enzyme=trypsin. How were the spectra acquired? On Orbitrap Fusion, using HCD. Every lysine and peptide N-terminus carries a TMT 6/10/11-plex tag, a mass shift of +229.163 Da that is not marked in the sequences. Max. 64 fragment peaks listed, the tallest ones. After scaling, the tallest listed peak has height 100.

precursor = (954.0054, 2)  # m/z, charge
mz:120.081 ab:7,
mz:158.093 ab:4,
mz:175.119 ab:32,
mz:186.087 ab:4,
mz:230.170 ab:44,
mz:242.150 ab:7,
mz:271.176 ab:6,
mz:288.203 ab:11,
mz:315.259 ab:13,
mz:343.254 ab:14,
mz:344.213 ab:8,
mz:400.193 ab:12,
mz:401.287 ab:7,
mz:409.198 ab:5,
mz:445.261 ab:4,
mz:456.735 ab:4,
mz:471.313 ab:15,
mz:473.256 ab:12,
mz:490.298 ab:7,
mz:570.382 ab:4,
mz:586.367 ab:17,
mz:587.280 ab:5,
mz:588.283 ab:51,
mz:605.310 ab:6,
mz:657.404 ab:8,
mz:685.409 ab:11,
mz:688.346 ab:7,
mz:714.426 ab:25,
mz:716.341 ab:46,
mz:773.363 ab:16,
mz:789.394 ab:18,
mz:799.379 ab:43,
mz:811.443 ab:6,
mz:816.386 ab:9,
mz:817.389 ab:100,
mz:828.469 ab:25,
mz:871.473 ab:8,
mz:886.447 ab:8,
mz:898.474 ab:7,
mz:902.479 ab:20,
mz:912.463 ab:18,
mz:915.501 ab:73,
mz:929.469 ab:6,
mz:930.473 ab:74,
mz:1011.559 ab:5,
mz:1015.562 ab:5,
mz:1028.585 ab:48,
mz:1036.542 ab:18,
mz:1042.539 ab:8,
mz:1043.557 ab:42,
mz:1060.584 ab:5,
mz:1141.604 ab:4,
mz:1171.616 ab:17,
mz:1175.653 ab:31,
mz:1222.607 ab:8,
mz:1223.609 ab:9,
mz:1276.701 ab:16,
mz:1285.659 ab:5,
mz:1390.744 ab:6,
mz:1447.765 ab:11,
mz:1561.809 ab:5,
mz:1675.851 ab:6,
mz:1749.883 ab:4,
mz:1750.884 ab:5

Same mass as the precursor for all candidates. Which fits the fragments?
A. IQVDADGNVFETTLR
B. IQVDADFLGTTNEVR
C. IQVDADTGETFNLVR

A fits best. Tally of matched b and y ions: 12 for A, 9 for B and 8 for C.

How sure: secure, 99%
Ion assignments:
y(1)+: 175.119
y(2)+: 288.203
y(4)+: 490.298
y(9)+: 1036.542
y(11)+: 1222.607
b(1)+: 343.254
b(2)+: 471.313
b(3)+: 570.382
b(4)+: 685.409
b(6)+: 871.473
b(8)+: 1042.539
b(9)+: 1141.604
y(1)-NH3+: 158.093
y(2)-NH3+: 271.176
a(1)+: 315.259
imm. F: 120.081
whole tag: 230.170
y(11)+ iso1: 1223.609